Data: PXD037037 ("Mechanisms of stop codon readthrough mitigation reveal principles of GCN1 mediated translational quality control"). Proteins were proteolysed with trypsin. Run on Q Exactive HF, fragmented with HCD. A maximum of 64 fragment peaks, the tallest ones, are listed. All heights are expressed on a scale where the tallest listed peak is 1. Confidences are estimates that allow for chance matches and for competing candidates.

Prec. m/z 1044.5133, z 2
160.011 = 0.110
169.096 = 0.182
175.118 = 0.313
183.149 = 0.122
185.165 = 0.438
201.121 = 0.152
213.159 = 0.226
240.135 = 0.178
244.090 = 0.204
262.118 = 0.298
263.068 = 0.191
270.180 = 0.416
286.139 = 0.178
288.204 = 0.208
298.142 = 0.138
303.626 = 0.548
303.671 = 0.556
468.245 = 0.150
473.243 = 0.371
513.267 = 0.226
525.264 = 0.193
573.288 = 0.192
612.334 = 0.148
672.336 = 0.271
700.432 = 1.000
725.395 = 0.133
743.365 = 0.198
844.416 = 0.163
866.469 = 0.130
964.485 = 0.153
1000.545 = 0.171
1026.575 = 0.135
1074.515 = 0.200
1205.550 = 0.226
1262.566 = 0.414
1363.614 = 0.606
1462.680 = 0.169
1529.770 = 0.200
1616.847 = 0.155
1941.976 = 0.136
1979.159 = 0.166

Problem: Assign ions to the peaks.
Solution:
185.165 → a2
213.159 → b2
270.180 → b3
286.139 → int GLD
468.245 → y4
525.264 → y5
672.336 → y6
743.365 → y7
844.416 → y8
866.469 → b9-NH3
1074.515 → y10
1205.550 → y11
1262.566 → y12
1363.614 → y13
1462.680 → y14

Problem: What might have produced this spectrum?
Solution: IVGLDQVTGMTETAFGSAYK
Reliability: near certain, 99%

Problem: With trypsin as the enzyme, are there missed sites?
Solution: It has none.

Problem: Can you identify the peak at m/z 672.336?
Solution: The ion at m/z 672.336 is y6, corresponding to the last 6 residues (FGSAYK), charge 1+.